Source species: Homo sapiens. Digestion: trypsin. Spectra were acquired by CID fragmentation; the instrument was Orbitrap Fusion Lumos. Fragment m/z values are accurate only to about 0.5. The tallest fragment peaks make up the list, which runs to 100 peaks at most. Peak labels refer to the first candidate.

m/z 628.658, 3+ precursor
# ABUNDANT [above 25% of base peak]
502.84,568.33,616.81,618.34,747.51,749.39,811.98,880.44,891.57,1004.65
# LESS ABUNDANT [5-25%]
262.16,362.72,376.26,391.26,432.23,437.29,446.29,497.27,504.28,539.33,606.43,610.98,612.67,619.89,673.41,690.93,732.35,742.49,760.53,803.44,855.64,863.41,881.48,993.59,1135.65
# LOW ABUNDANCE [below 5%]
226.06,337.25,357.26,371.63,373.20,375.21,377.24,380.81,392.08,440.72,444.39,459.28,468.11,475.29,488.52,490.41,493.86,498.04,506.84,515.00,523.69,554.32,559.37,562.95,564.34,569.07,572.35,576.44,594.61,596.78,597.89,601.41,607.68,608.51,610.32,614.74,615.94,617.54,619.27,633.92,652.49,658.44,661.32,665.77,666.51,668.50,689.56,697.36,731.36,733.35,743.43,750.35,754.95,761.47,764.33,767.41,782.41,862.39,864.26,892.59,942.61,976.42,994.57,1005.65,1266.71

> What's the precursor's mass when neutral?
The expression (m/z − 1.00728) × 3 evaluates to 1882.952 Da.

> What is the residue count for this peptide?
14 residues in total.

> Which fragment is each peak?
262.16 is y2 +SR; 391.26 is y3 +E; 504.28 is y4 +L; 618.34 is y5 +N; 749.39 is y6 +M; 375.21 is y6²⁺; 880.44 is y7 +M; 440.72 is y7²⁺; 993.59 is y8 +L; 497.27 is y8²⁺; 562.95 is y9²⁺ +M; 606.43 is y10²⁺ +S; 572.35 is b3 +(tmt)-TQL; 673.41 is b4 +T; 760.53 is b5 +S; 891.57 is b6 +M; 446.29 is b6²⁺; 1004.65 is b7 +L; 502.84 is b7²⁺; 1135.65 is b8 +M; 568.33 is b8²⁺; 1266.71 is b9 +M; 633.92 is b9²⁺; 690.93 is b10²⁺ +N; 747.51 is b11²⁺ +L; 811.98 is b12²⁺ +E; 855.64 is b13²⁺ +S; 373.20 is y3-H2O; 601.41 is y5-NH3; 732.35 is y6-NH3; 863.41 is y7-NH3; 742.49 is b5-H2O; 493.86 is b7-H2O²⁺; 559.37 is b8-H2O²⁺; 392.08 is y3 M+1; 619.27 is y5 M+1; 733.35 is y6-NH3 M+1; 743.43 is b5-H2O M+1; 750.35 is y6 M+1; 761.47 is b5 M+1; 864.26 is y7-NH3 M+1; 881.48 is y7 M+1; 892.59 is b6 M+1; 994.57 is y8 M+1; 1005.65 is b7 M+1

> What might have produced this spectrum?
(tmt)-TQLTSMLMMNLESR
Estimated confidence: firm

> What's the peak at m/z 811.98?
m/z 811.98, ion b12²⁺, the first 12 residues (TQLTSMLMMNLE), charge 2+.

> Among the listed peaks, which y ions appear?
y2, y3, y4, y5, y6, y7, y8, y9 and y10.